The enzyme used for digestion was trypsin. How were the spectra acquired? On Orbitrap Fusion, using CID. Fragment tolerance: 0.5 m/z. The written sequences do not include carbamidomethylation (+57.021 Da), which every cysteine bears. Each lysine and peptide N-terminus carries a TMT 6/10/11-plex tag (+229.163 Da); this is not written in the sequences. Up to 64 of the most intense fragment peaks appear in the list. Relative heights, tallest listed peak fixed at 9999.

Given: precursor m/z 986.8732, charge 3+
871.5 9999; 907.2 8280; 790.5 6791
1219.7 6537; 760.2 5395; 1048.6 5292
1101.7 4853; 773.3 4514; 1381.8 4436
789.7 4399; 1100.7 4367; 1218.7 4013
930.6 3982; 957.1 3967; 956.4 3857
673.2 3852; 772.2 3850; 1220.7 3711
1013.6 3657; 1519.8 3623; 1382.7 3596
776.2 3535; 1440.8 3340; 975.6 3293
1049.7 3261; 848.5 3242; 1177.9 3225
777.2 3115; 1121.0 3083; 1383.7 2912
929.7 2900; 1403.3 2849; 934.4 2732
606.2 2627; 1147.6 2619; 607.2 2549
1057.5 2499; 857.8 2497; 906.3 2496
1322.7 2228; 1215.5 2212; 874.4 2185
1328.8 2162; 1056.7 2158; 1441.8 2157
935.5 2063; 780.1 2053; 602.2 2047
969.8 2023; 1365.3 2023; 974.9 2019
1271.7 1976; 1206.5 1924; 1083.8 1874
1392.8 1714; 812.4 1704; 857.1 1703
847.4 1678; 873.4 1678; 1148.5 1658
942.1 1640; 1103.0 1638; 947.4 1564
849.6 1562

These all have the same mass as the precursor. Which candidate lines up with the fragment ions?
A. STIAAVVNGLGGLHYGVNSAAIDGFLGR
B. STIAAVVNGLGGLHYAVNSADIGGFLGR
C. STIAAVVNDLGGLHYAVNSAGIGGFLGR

C fits best.

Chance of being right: 99%
Peak annotations:
- b4, 602.2
- y6, 606.2
- y15^2, 760.2
- y8, 776.2
- b14^2, 789.7
- y9, 847.4
- b7 or b15^2, 871.5
- y18^2, 873.4
- b16^2, 906.3
- y10, 934.4
- y10 isotope, 935.5
- b17^2, 956.4
- y11, 1048.6
- y11 isotope, 1049.7
- b19^2, 1056.7
- b9, 1100.7
- b21^2, 1121.0
- y12, 1147.6
- y12 isotope, 1148.5
- y13, 1218.7
- y14, 1381.8
- y14 isotope, 1382.7
- b27^2, 1392.8
- b13, 1440.8
- b13 isotope, 1441.8